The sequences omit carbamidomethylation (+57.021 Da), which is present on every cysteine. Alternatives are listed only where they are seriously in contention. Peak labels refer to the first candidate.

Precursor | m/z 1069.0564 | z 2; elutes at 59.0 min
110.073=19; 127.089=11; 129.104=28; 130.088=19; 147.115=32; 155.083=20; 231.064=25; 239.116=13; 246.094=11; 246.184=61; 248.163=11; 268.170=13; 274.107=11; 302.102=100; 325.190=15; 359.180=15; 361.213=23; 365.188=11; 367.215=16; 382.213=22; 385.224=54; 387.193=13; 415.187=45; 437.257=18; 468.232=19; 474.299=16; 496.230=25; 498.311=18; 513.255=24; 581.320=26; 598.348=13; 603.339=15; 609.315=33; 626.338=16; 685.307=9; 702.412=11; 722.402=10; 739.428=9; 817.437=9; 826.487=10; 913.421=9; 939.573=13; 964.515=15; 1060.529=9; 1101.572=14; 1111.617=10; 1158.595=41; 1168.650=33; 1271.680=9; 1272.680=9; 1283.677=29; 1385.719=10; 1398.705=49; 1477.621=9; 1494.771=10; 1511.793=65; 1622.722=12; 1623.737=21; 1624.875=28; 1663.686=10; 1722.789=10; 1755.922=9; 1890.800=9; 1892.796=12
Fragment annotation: 147.115 (y1+ +K) | 248.163 (y2+ +T) | 385.224 (y3+ +H) | 498.311 (y4+ +I) | 826.487 (y7+ +TNL) | 939.573 (y8+ +L) | 1111.617 (y10+ +GD) | 1168.650 (y11+ +G) | 1283.677 (y12+ +D) | 1398.705 (y13+ +D) | 1511.793 (y14+ +L) | 1624.875 (y15+ +I) | 1755.922 (y16+ +M) | 155.083 (b2+ +GP) | 268.170 (b3+ +L) | 382.213 (b4+ +N) | 513.255 (b5+ +M) | 626.338 (b6+ +I) | 739.428 (b7+ +L) | 129.104 (y1-H2O+) | 130.088 (y1-NH3+) | 367.215 (y3-H2O+) | 1494.771 (y14-NH3+) | 365.188 (b4-NH3+) | 496.230 (b5-NH3+) | 609.315 (b6-NH3+) | 722.402 (b7-NH3+) | 127.089 (a2+) | 598.348 (a6+) | 231.064 (int(DD)) | 239.116 (int(HT)) | 246.094 (int(NM)) | 325.190 (int(PLN)) | 359.180 (int(LNM)) | 387.193 (int(GDLT)) | 110.073 (immonium H)
Top hit: GPLNMILDDGGDLTNLIHTK
Match confidence: very high, 99%
Close rivals: none in contention
Mods: none
Mass error: +4.6 ppm
Cleavages seen: 15 of 19
Source protein: Adenosylhomocysteinase (AHCY, P23526)
Position in protein: 123-142
Species: Homo sapiens

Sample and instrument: Sample source (organism): Homo sapiens. The fragments were produced by HCD.